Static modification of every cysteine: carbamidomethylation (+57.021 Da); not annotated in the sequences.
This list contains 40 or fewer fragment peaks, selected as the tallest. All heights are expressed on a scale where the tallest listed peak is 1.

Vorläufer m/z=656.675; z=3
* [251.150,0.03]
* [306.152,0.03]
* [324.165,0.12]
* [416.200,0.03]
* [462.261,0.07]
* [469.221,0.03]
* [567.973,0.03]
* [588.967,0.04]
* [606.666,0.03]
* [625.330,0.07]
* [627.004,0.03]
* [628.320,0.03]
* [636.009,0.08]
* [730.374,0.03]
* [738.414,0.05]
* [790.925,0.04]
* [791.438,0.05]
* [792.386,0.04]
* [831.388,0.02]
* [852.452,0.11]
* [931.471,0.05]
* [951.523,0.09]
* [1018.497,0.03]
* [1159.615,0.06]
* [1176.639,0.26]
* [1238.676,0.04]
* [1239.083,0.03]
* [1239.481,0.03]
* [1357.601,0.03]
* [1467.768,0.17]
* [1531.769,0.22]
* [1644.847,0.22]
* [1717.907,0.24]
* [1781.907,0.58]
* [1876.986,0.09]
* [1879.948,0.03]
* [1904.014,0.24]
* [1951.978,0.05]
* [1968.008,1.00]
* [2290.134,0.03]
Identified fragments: y4 462.261 | y5 +Y 625.330 | y6 +I 738.414 | y7 +N 852.452 | y8 +V 951.523 | y10 +PQ 1176.639 | y13 +AM[Oxidation]H 1531.769 | y14 +I 1644.847 | y15 +H 1781.907 | b3 +SVH 324.165 | b7 792.386 | y10-NH3 1159.615 | y13-CH4SO 1467.768 | y15-CH4SO 1717.907 | b3-H2O 306.152 | p 1968.008 | HI internal 251.150 | HIAM[Oxidation] internal 469.221
Ranked matches:
1. SVHIAM[Oxidation]HPQVNIYSVTR (prob. 0.95)
2. SVHIAMH[Oxidation]PQVNIYSVTR (prob. 0.05)
PTMs: oxidation on M6
Elemental formula: C86H138N26O25S
Calculated monoisotopic mass: 1967.0047 Da
Cleavages seen: 9 of 16
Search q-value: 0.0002
Protein: Fascin (Fscn1, Q61553)
Residues: 133-149
Protein's organism: Mus musculus
Termini: one end was not made by the enzyme
Order not shown by the fragments: S1-V2, A5-H7, P8-Q9, S14-R17

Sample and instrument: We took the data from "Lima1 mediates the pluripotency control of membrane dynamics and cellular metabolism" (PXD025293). The sample material stems from Mus musculus. Recorded for this sample: treatment: proximity-dependent biotinylation of Lima1 interactors; extract: anti-biotin antibody enrichment of biotinylated peptides. The sample was digested using trypsin. Spectra from timsTOF Pro. Fragment peaks have been charge-reduced to 1+ wherever their charge could be determined.